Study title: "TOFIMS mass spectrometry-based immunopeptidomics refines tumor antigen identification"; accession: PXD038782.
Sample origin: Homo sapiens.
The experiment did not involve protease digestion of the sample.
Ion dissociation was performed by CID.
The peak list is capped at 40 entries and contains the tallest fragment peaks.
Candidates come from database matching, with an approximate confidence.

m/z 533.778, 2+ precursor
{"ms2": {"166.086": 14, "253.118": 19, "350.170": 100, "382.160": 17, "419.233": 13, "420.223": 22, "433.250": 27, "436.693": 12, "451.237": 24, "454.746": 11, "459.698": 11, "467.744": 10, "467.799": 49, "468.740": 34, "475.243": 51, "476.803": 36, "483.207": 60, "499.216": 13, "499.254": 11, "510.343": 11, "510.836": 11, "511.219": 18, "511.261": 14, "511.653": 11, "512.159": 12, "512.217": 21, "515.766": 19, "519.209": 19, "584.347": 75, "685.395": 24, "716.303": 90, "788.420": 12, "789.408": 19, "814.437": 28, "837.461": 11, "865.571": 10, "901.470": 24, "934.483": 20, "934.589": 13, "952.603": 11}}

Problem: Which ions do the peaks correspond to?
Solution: 166.086 (y1 +F); 253.118 (y2 +S); 382.160 (y3 +E); 483.207 (y4 +T); 584.347 (b5); 685.395 (b6 +T); 814.437 (b7 +E); 901.470 (b8 +S); 788.420 (y7-H2O)

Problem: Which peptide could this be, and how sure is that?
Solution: IM(ox)PIITESF 99%

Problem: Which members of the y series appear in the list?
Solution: y1, y2, y3 and y4.